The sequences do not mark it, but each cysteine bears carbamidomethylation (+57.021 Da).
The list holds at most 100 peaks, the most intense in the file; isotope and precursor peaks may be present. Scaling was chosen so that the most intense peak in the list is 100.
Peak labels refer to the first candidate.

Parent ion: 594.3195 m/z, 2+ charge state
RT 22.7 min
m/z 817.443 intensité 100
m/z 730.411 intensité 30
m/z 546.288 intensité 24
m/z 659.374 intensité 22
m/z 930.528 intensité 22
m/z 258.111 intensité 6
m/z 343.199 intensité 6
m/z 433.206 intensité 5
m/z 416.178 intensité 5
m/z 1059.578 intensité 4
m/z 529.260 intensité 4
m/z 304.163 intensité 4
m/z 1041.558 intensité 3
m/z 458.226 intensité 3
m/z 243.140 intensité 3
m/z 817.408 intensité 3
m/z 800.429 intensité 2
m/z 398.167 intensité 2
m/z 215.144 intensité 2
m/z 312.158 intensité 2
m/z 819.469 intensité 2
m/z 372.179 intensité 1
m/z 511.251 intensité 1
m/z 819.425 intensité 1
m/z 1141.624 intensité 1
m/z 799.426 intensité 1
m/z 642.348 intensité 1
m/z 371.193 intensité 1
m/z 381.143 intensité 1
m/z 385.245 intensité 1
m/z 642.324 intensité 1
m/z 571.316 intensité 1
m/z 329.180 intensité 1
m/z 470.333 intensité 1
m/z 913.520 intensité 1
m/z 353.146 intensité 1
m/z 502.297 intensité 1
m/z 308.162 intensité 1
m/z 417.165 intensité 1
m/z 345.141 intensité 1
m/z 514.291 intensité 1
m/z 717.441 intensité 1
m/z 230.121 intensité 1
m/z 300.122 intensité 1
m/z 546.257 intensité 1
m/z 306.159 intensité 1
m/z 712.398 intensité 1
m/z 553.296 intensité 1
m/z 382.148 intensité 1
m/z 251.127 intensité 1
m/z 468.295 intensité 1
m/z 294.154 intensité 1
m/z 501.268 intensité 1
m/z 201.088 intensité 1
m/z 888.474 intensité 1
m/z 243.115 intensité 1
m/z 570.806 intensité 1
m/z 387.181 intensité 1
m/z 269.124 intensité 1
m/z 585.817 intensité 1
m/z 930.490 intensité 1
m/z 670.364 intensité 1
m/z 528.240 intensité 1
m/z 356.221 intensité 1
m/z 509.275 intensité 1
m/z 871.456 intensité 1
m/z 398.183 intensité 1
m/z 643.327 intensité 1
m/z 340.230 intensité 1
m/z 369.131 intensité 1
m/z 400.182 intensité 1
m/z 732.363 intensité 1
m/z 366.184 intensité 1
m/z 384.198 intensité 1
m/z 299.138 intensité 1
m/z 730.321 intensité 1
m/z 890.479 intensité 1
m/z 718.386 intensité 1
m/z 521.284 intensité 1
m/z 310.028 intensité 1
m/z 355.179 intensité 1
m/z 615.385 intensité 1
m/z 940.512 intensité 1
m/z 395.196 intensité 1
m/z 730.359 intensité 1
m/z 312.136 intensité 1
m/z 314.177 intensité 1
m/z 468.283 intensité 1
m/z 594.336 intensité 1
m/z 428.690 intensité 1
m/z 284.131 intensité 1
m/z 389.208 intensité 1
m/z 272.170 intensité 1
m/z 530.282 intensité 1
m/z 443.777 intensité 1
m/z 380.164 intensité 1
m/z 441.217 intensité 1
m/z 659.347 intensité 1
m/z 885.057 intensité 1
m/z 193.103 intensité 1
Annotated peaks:
304.163  y2 +ER
433.206  y3 +E
546.288  y4 +L
659.374  y5 +I
730.411  y6 +A
817.443  y7 +S
930.528  y8 +I
1059.578  y9 +E
258.111  b3 +GAE
371.193  b4 +I
458.226  b5 +S
529.260  b6 +A
642.348  b7 +I
416.178  y3-NH3
712.398  y6-H2O
799.426  y7-H2O
1041.558  y9-H2O
521.284  y9-H2O++
511.251  b6-H2O
343.199  a4
501.268  a6
201.088  AE internal
356.221  ILE internal
372.179  LEE internal
385.245  ISAI internal
Leading candidate: GAEISAILEER, probability 99%
Mods: none; Chemical formula: C50H86N14O19; Theoretical neutral mass: 1186.6194 Da; Mass error: +4.3 ppm; Bonds covered: 8 of 10

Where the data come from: Protease: trypsin. Instrument = timsTOF Pro.